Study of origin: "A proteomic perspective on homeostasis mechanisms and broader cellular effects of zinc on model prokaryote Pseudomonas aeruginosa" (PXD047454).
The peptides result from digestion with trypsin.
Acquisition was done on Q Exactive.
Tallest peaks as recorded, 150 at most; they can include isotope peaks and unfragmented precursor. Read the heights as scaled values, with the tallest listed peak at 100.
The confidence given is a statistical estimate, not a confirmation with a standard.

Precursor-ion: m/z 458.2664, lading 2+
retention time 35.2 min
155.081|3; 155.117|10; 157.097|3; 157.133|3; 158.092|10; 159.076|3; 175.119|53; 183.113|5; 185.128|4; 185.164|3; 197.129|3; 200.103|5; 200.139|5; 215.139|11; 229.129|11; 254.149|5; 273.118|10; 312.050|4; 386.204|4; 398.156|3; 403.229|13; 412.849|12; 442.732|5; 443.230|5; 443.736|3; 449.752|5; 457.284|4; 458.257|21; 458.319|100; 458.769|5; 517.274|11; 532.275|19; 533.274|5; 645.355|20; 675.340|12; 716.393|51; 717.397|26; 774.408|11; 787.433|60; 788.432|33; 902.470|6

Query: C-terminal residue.
The residue is arginine (R).

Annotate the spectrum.
m/z 157.133: internal AI-28
m/z 158.092: y1-17
m/z 175.119: y1
m/z 183.113: b2-17
m/z 185.128: internal AI
m/z 200.139: b2
m/z 254.149: b3-17
m/z 273.118: y2-17
m/z 386.204: y3-17
m/z 403.229: y3
m/z 449.752: parent-17^2
m/z 532.275: y4
m/z 533.274: y4+i
m/z 645.355: y5
m/z 716.393: y6
m/z 717.397: y6+i
m/z 787.433: y7
m/z 788.432: y7+i

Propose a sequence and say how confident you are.
KAAIEIDR (prob. 0.99)

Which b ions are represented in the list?
b2.